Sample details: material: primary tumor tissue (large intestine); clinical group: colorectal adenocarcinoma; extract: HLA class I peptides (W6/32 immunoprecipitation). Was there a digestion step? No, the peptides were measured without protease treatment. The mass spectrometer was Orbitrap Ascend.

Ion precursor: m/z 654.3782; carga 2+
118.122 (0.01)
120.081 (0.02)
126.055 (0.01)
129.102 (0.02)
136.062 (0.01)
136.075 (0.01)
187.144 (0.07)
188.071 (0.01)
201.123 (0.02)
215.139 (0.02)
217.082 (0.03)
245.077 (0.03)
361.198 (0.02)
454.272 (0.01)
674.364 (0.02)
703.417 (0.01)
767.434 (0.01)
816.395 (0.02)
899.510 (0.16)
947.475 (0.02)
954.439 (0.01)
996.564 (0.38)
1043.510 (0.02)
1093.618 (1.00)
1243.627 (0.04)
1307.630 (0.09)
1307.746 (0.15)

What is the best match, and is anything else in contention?
TLPPPKVVDRW
Conf.: very high, 99%

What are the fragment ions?
y2 +RW: 361.198
y5 +VVD: 674.364
y7 +PK: 899.510
y8 +P: 996.564
y9 +P: 1093.618
b2 +TL: 215.139
a2: 187.144
precursor: 1307.746

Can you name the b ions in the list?
b2.

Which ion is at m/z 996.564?
The identity of the m/z 996.564 peak is y8: the last 8 residues (PPKVVDRW), charge 1+.

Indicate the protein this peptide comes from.
Large ribosomal subunit protein mL51 (MRPL51, Q4U2R6), residues 37 to 47.

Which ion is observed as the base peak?
Peak m/z 1093.618 -> y9: the last 9 residues (PPPKVVDRW), charge 1+.